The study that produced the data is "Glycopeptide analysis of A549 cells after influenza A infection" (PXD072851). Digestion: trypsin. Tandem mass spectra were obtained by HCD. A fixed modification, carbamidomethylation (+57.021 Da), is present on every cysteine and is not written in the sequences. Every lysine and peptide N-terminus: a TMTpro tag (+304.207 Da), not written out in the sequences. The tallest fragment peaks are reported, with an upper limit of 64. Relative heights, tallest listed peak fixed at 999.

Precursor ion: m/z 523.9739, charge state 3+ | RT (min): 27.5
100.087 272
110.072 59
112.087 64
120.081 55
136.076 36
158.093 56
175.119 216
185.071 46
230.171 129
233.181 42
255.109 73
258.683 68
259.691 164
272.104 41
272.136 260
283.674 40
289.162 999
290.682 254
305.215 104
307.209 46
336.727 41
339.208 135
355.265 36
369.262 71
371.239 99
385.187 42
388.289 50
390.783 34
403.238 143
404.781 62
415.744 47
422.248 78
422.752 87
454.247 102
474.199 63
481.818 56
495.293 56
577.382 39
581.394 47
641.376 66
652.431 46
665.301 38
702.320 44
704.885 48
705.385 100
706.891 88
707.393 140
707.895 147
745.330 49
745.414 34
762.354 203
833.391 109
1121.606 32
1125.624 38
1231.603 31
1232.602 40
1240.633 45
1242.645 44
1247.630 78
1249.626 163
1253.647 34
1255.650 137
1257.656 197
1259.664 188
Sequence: KAPGFGDNR
Certainty: near certain
Other possibilities: -
Calculated monoisotopic mass: 1568.8920 Da; Mass error: +5.0 ppm; Share of listed intensity explained: 38%; Backbone bonds with an ion: 6 of 8; Protein match: 60 kDa heat shock protein, mitochondrial (HSPD1, P10809); Species: Homo sapiens; Observed mass: 1568.900 Da; Stretches of unproven order: F5-D7
Peak annotations: [(112.087, "immonium R-NH3"), (120.081, "immonium F"), (158.093, "y1-NH3"), (175.119, "y1"), (272.136, "y2-NH3"), (289.162, "y2"), (305.215, "tag ion"), (369.262, "b1^2"), (404.781, "b2^2"), (474.199, "int(PGFGD)"), (481.818, "b4^2"), (641.376, "b7^2"), (665.301, "y6"), (745.330, "y7-NH3"), (762.354, "y7"), (833.391, "y8")]